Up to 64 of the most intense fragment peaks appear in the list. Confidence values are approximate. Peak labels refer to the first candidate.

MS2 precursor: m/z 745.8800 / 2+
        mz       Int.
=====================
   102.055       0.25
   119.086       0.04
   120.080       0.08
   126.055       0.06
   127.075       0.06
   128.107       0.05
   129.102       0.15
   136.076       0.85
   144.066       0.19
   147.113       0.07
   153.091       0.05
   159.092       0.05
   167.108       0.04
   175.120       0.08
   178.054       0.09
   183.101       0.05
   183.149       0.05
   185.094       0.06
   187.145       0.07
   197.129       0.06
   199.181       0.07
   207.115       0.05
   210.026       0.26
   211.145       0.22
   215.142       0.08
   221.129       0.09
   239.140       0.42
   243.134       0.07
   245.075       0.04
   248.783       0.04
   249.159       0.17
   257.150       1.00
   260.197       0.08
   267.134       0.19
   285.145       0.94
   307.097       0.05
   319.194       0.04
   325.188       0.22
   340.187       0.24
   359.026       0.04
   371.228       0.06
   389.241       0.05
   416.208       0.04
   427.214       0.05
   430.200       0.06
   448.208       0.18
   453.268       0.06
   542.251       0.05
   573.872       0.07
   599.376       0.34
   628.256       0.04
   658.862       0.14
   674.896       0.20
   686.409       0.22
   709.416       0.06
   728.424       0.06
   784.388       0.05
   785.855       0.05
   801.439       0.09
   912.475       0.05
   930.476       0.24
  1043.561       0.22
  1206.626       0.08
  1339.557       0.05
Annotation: imm. E at 102.06, y1-H2O at 129.10, imm. Y at 136.08, a1 at 144.07, y1 at 147.11, internal PL-CO at 183.15, internal SP at 185.09, internal PL at 211.15, internal LE at 243.13, internal ED at 245.08, a2 at 257.15, y2 at 260.20, b2-H2O at 267.13, b2 at 285.15, internal PLE at 340.19, y3-H2O at 371.23, y3 at 389.24, b3-H2O at 430.20, b3 at 448.21, internal PLEL at 453.27, y5 at 599.38, y6 at 686.41, y7 at 801.44, y8-H2O at 912.48, y8 at 930.48, y9 at 1043.56, y10 at 1206.63
Putative peptide: (ac)-ELYLEDSPLELK, very likely
Modified residues: acetylation on the N-terminus | Calculated monoisotopic mass: 1489.7552 Da | Source protein: Nuclear pore membrane glycoprotein 210 (NUP210, Q8TEM1) | Taxon: Homo sapiens | Neutral mass: 1489.745 Da | Order not shown by the fragments: E1-L2, P8-L9

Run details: organism=Homo sapiens. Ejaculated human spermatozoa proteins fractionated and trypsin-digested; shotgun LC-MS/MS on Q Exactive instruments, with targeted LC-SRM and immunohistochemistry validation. Conditions of this sample: material: ejaculated spermatozoa. Proteolysis was carried out with trypsin. Precursors were fragmented using HCD.